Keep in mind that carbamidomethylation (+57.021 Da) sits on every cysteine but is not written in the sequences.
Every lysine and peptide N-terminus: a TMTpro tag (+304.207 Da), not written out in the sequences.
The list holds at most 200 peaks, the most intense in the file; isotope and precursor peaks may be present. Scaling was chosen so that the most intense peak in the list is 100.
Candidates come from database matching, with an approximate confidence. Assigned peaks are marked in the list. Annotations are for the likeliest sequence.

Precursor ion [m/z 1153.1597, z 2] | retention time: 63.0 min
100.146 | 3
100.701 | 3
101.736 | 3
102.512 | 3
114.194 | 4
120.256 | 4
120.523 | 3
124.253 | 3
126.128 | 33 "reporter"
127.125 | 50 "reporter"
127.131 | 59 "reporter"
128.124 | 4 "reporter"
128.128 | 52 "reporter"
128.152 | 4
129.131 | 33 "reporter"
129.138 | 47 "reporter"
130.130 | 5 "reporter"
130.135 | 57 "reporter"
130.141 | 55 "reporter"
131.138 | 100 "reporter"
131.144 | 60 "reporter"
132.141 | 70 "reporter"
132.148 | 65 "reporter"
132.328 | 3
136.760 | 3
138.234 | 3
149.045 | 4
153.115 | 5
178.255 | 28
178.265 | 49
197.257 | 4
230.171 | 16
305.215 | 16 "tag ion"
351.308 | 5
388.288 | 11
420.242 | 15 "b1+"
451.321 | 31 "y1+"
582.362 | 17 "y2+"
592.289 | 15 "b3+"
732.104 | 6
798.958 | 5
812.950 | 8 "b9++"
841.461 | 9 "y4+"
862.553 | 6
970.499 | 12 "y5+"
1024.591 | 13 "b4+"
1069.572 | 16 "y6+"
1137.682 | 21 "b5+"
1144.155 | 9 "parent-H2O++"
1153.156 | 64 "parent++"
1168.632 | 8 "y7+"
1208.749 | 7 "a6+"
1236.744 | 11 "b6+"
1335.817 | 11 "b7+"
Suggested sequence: DGDKLVVECVMK
How sure: 99%
Elemental formula: C82[13C]21H176N18[15N]6O29S2
Precursor error: +2.0 ppm
Intensity explained: 84%
Bonds covered: 10 of 11
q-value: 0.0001
Order not shown by the fragments: G2-D3

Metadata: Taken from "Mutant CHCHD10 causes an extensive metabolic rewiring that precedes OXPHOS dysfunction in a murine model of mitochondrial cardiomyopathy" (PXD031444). Derived from Mus musculus. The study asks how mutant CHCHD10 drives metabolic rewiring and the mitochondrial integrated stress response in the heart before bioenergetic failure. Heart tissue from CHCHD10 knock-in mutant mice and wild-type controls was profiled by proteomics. Proteins were subjected to digestion with trypsin. These are HCD spectra acquired on Orbitrap Fusion Lumos.